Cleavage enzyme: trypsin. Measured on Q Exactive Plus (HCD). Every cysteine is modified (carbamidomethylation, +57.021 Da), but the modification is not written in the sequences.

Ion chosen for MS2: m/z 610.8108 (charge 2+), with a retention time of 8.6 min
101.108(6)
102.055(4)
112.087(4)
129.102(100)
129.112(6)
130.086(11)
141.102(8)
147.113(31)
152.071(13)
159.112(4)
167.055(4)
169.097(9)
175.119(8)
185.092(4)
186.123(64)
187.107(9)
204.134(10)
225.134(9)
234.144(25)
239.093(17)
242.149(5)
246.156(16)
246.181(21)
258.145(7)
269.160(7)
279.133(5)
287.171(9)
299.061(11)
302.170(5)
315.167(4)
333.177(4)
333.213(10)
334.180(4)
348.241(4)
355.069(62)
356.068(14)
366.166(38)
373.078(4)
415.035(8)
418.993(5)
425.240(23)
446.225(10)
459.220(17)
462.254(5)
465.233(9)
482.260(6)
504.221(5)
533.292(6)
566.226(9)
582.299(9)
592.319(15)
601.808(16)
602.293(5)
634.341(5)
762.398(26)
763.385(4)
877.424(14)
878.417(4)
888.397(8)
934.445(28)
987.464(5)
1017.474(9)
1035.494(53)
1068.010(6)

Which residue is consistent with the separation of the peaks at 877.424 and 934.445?
Gap of 57.021 observed, consistent with residue mass 57.021 for glycine (G).

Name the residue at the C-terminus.
Lysine [K].

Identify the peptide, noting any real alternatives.
GKTGN(+0.98)GATAEVSK 99%

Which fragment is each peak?
K immonium 101.108, E immonium 102.055, y1-H2O 129.102, y1-NH3 130.086, y1 147.113, int(VS-CO) 159.112, b2-NH3 169.097, b2 186.123, int(VS) 187.107, y2 234.144, b3-H2O 269.160, b3 287.171, y3 333.213, b5 459.220, y4 462.254, y5 533.292, y12^2 582.299, prec-H2O^2 601.808, prec-NH3^2 602.293, y6 634.341, y8 762.398, y9 877.424, b10 888.397, y10 934.445, b11 987.464, y11-H2O 1017.474, y11 1035.494

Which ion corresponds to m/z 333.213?
Identity of m/z 333.213: y3 - the last 3 residues (VSK), charge 1+.

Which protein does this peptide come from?
Protein translocase subunit SecA (Mp_5g09750, A0AAF6BGP6), residues 1028 to 1040.

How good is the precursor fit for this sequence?
+2.1 ppm, based on a calculated m/z of 610.8095.

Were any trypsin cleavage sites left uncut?
The number of missed sites is 1: after K2.